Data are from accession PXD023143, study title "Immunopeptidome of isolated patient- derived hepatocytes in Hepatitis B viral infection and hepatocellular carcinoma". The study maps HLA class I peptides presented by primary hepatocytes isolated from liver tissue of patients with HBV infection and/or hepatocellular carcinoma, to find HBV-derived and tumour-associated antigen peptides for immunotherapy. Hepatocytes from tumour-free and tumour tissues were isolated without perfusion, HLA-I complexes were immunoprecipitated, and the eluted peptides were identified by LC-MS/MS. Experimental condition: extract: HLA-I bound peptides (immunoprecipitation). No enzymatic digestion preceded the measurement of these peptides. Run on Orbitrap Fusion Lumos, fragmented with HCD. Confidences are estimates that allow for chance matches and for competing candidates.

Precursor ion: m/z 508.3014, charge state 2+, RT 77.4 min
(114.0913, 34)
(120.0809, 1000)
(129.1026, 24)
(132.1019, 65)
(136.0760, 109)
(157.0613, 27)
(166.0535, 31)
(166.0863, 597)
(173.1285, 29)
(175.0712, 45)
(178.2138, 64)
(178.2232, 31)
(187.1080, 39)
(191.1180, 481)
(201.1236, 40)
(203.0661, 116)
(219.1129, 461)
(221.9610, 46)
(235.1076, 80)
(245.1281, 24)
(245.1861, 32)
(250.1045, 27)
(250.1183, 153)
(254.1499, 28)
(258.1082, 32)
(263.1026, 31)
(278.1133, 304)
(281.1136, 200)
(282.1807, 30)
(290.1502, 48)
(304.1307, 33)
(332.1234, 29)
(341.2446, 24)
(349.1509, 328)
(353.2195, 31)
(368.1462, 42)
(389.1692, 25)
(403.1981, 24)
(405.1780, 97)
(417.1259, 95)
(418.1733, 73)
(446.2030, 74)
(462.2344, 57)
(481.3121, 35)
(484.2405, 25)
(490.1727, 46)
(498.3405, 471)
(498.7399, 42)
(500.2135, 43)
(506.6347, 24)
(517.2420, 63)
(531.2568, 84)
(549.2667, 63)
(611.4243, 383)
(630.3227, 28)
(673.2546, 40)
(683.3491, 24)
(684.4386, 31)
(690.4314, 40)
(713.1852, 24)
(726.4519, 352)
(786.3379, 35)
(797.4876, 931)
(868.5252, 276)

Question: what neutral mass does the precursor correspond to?
Applying (m/z − 1.00728) × 2 yields 1014.588 Da.

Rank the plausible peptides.
FAADIPRIL (prob. 99%)

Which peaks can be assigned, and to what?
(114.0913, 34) y1-H2O
(120.0809, 1000) immonium F
(129.1026, 24) ?
(132.1019, 65) y1
(136.0760, 109) ?
(157.0613, 27) ?
(166.0535, 31) ?
(166.0863, 597) ?
(173.1285, 29) ?
(175.0712, 45) ?
(178.2138, 64) ?
(178.2232, 31) ?
(187.1080, 39) ?
(191.1180, 481) a2
(201.1236, 40) ?
(203.0661, 116) ?
(219.1129, 461) b2
(221.9610, 46) ?
(235.1076, 80) ?
(245.1281, 24) ?
(245.1861, 32) y2
(250.1045, 27) ?
(250.1183, 153) ?
(254.1499, 28) ?
(258.1082, 32) int(AAD)
(263.1026, 31) ?
(278.1133, 304) ?
(281.1136, 200) ?
(282.1807, 30) ?
(290.1502, 48) b3
(304.1307, 33) ?
(332.1234, 29) ?
(341.2446, 24) ?
(349.1509, 328) ?
(353.2195, 31) ?
(368.1462, 42) ?
(389.1692, 25) ?
(403.1981, 24) ?
(405.1780, 97) b4
(417.1259, 95) ?
(418.1733, 73) ?
(446.2030, 74) ?
(462.2344, 57) ?
(481.3121, 35) y4-NH3
(484.2405, 25) ?
(490.1727, 46) ?
(498.3405, 471) y4
(498.7399, 42) ?
(500.2135, 43) ?
(506.6347, 24) ?
(517.2420, 63) ?
(531.2568, 84) ?
(549.2667, 63) ?
(611.4243, 383) y5
(630.3227, 28) ?
(673.2546, 40) ?
(683.3491, 24) ?
(684.4386, 31) ?
(690.4314, 40) ?
(713.1852, 24) ?
(726.4519, 352) y6
(786.3379, 35) ?
(797.4876, 931) y7
(868.5252, 276) y8

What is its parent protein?
AP-2 complex subunit alpha-1 (AP2A1, O95782), residues 147 to 155.